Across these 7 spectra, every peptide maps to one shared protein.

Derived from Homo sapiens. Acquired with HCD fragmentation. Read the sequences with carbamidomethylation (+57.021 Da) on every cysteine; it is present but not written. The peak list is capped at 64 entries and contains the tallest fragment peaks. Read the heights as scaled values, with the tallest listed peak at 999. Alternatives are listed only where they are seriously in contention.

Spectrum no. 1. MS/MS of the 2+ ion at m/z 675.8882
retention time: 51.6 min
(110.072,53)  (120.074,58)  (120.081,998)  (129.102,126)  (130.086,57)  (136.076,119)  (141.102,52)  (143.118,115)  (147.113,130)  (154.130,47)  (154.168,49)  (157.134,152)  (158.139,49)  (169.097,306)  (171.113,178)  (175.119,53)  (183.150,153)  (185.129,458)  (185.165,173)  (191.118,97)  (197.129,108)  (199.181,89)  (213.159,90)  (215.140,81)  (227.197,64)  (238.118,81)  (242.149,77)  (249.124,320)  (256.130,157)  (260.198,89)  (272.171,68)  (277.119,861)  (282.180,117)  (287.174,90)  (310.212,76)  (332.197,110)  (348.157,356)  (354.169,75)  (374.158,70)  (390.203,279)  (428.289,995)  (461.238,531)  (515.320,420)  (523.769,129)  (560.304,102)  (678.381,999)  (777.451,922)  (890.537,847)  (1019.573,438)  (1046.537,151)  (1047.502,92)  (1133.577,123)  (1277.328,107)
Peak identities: 120.08 (imm. F), 129.10 (y1-18), 130.09 (y1-17), 136.08 (imm. Y), 141.10 (internal PA-28), 147.11 (y1), 157.13 (a2), 158.14 (a2 iso1), 169.10 (internal PA), 185.13 (b2), 185.17 (internal LV-28), 213.16 (internal LV), 238.12 (internal SPA-18), 249.12 (internal FE-28), 256.13 (internal SPA), 260.20 (y2), 277.12 (internal FE), 282.18 (internal PAI), 332.20 (b3), 348.16 (internal AFE), 390.20 (internal FEL), 428.29 (y4), 461.24 (b4), 515.32 (y5), 678.38 (y6), 777.45 (y7), 890.54 (y8), 1019.57 (y9)
First choice: LAFELVYSPAIK (secure)

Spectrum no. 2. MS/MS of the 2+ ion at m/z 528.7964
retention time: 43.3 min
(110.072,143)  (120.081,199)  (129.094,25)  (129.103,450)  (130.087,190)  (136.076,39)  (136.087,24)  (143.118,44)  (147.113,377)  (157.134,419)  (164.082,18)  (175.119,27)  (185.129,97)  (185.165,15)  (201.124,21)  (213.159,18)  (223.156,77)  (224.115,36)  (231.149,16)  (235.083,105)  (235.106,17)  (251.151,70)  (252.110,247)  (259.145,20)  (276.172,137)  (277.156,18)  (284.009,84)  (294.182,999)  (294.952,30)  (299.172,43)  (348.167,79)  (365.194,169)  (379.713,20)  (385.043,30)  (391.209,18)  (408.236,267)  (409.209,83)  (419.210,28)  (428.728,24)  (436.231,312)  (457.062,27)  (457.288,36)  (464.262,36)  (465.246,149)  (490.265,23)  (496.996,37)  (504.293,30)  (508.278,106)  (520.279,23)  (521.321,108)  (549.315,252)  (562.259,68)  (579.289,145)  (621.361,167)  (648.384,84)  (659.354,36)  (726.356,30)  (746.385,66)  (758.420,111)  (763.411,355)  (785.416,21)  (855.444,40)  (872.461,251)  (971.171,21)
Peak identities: 110.07 (imm. H), 120.08 (imm. F), 129.10 (y1-18), 130.09 (y1-17), 147.11 (y1), 157.13 (a2), 185.13 (b2), 185.17 (internal IV-28), 213.16 (internal IV), 223.16 (internal HI-28), 224.12 (internal NH-28), 251.15 (internal HI), 252.11 (internal NH), 276.17 (y2-18), 277.16 (y2-17), 294.18 (y2), 299.17 (b3), 365.19 (internal INH), 379.71 (y6^2), 408.24 (a4), 409.21 (y3), 436.23 (b4), 464.26 (internal NHIV), 465.25 (internal HIVD), 490.27 (y4-18), 508.28 (y4), 520.28 (prec-17^2), 521.32 (a5), 549.32 (b5), 621.36 (y5), 648.38 (b6), 746.39 (b7-17), 758.42 (y6), 763.41 (b7), 855.44 (y7-17), 872.46 (y7)
First choice: AINHIVDFK (secure)

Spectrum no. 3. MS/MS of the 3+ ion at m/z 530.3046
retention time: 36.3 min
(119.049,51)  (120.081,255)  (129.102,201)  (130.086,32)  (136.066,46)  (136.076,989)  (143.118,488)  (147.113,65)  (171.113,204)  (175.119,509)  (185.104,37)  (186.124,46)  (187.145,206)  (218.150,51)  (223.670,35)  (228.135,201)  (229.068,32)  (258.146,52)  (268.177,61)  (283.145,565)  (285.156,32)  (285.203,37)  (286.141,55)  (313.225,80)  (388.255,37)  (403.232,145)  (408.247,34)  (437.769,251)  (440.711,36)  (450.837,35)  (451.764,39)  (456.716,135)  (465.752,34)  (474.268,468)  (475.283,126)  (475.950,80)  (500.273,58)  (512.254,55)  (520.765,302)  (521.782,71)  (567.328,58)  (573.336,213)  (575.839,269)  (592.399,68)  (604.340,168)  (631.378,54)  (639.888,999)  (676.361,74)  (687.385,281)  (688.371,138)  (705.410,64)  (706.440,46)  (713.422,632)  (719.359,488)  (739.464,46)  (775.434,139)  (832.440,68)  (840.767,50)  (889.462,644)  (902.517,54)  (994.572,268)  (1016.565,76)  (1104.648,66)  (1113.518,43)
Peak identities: 120.08 (imm. F), 136.08 (imm. Y), 143.12 (internal VA-28), 171.11 (internal VA), 175.12 (y1), 228.14 (internal IN), 283.15 (a2), 285.16 (internal NVA), 285.20 (internal KR), 403.23 (y3), 451.76 (b7^2), 474.27 (y4), 475.95 (y12^3), 500.27 (b8-17^2), 567.33 (y10-17^2), 573.34 (y5), 575.84 (y10^2), 631.38 (y11-17^2), 639.89 (y11^2), 687.39 (y6), 713.42 (y12^2), 902.52 (b7), 994.57 (y9), 1016.57 (b8)
First choice: YFKRPPINVAIDR (secure)

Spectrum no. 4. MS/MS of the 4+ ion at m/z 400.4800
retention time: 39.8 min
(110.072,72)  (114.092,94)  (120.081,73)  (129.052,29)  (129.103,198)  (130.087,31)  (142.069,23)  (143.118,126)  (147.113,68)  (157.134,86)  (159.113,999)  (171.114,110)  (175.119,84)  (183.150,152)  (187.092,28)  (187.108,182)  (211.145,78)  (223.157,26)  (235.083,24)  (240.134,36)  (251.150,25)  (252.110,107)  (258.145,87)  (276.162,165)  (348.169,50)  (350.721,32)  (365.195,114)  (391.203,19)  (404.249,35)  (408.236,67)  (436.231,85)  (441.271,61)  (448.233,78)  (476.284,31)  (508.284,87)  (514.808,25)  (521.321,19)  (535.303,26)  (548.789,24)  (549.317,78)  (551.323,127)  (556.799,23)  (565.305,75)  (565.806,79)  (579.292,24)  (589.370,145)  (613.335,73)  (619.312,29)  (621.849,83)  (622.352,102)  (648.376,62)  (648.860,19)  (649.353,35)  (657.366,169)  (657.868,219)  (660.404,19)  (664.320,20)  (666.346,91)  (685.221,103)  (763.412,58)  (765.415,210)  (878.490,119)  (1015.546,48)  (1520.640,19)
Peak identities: 110.07 (imm. H), 120.08 (imm. F), 129.10 (y1-18), 130.09 (y1-17), 143.12 (internal VA-28), 147.11 (y1), 159.11 (a2), 171.11 (internal VA), 187.11 (b2), 223.16 (internal HI-28), 251.15 (internal HI), 252.11 (internal NH), 258.15 (y2-18), 276.16 (y4^2), 365.20 (internal INH), 404.25 (y3), 436.23 (internal AINH), 508.28 (y8^2), 551.32 (y4), 556.80 (y9-17^2), 565.31 (y9^2), 565.81 (y9^2 iso1), 613.34 (y10-17^2), 621.85 (y10^2), 622.35 (y10^2 iso1), 648.86 (y11-17^2), 657.37 (y11^2), 657.87 (y11^2 iso1), 666.35 (y5), 765.42 (y6), 878.49 (y7), 1015.55 (y8)
First choice: SVVAINHIVDFKEK (secure)

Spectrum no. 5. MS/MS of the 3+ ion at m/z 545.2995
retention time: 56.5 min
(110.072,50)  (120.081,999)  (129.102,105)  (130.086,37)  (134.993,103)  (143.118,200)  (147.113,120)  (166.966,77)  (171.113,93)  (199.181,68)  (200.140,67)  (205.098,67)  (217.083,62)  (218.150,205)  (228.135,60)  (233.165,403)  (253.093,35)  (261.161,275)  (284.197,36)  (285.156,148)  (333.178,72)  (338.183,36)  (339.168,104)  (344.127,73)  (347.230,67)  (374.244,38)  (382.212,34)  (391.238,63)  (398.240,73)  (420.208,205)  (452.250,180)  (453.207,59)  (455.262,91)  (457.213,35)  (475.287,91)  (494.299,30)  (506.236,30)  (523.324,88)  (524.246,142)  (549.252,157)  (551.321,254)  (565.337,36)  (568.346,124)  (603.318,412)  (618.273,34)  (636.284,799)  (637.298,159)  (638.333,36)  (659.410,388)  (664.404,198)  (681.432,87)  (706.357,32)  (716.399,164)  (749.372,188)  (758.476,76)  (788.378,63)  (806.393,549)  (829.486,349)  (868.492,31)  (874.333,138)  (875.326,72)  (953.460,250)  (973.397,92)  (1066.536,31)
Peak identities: 120.08 (imm. F), 129.10 (y1-18), 130.09 (y1-17), 143.12 (a2), 147.11 (y1), 171.11 (b2), 200.14 (y2-18), 205.10 (internal FG), 217.08 (internal SE), 218.15 (y2), 228.14 (internal NL), 233.17 (internal LF-28), 261.16 (internal LF), 284.20 (internal LGL), 285.16 (b3), 333.18 (y3), 374.24 (internal LLF), 398.24 (b4), 420.21 (y4), 455.26 (b5), 549.25 (y5), 551.32 (b6-17), 568.35 (b6), 618.27 (y6-18), 636.28 (y6), 664.40 (b7-17), 681.43 (b7), 749.37 (y7), 788.38 (y8-18), 806.39 (y8), 868.49 (b9-17), 953.46 (y9), 1066.54 (y10)
First choice: VANLGLLFGLSESDAK (secure)

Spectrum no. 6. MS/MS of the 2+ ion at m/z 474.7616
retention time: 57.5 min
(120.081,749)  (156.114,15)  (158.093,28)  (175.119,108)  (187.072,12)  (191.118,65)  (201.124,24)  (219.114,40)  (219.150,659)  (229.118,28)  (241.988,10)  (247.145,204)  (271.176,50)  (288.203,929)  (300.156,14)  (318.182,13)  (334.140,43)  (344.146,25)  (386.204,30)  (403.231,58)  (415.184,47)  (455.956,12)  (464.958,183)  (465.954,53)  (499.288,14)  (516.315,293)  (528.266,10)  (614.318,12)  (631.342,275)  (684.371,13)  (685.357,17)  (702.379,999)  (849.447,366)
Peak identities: 120.08 (imm. F), 158.09 (y1-17), 175.12 (y1), 187.07 (internal AD), 191.12 (internal FA-28), 201.12 (internal DL-28), 219.11 (internal FA), 219.15 (a2), 229.12 (internal DL), 247.15 (b2), 271.18 (y2-17), 288.20 (y2), 300.16 (internal ADL), 318.18 (b3), 334.14 (internal FAD), 344.15 (internal DLD), 386.20 (y3-17), 403.23 (y3), 415.18 (internal ADLD), 499.29 (y4-17), 516.32 (y4), 614.32 (y5-17), 631.34 (y5), 684.37 (y6-18), 685.36 (y6-17), 702.38 (y6), 849.45 (y7)
First choice: VFADLDLR (secure)

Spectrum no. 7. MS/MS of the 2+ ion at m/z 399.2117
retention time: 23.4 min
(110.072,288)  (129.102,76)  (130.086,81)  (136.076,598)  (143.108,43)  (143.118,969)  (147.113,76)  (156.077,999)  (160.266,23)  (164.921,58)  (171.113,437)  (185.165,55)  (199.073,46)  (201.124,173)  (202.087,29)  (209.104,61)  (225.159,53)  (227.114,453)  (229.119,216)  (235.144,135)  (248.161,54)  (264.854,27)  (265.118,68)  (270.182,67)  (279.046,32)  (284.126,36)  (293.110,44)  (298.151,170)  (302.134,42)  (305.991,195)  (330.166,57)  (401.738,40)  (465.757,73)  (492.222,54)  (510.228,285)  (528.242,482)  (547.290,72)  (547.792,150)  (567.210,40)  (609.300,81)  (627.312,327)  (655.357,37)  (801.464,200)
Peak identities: 110.07 (imm. H), 143.12 (a2), 156.08 (y1), 171.11 (b2), 201.12 (internal VE-28), 209.10 (y2-18), 227.11 (y2), 229.12 (internal VE), 270.18 (b3), 284.13 (internal ETA-18), 298.15 (y3), 302.13 (internal ETA), 330.17 (internal VET), 510.23 (y5-18), 528.24 (y5), 609.30 (y6-18), 627.31 (y6)
First choice: GLVETAAH (secure)

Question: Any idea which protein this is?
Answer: Ribonuclease P protein subunit p30 (RPP30, P78346).

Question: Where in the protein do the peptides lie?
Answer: VFADLDLR (3-10), GLVETAAH (20-27), SVVAINHIVDFKEK (31-44), AINHIVDFK (34-42), YFKRPPINVAIDR (136-148), LAFELVYSPAIK (150-161), VANLGLLFGLSESDAK (203-218).

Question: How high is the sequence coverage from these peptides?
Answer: Together they cover 71 out of 268 residues (26%).